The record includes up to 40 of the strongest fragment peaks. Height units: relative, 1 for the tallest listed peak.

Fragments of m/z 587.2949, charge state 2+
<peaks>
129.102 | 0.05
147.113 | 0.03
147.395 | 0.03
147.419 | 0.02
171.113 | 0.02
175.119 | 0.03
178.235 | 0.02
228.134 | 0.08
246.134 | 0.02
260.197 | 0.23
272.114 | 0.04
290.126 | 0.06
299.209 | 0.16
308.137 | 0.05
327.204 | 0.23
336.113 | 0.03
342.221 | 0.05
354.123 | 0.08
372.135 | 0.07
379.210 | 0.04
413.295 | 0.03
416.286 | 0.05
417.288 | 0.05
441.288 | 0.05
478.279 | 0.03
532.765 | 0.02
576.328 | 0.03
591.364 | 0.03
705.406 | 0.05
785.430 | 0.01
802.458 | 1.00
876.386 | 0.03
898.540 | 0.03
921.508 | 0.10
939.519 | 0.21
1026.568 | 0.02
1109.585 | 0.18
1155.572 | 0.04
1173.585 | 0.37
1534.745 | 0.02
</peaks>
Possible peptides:
* M[Oxidation]SHPNIVGFR (99%)
Formula: C51H80N16O14S
Mass error: -0.7 ppm
Explained intensity: 62%
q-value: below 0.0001
Measured neutral mass: 1172.575 Da
Order not shown by the fragments: M1-S2, G8-F9
Peaks accounted for:
ion	m/z
y1	175.119
y3	379.210
y4	478.279
y5	591.364
y6	705.406
y7	802.458
y8	939.519
b3	372.135
y7-NH3	785.430
b3-CH4SO	308.137
b3-H2O	354.123
prec	1173.585
int NI	228.134
int NIV	327.204

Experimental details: Organisms in this study: Spodoptera frugiperda and Trichoplusia ni. Recorded for this sample: strain: High Five; material: cells; extract: tryptic peptides, high pH reversed-phase prefractionated; method: MaxQuant Andromeda peak list, HCD FTMS. The peptides come from proteins digested with trypsin. The software merged each recognised isotope cluster into one peak at charge 1.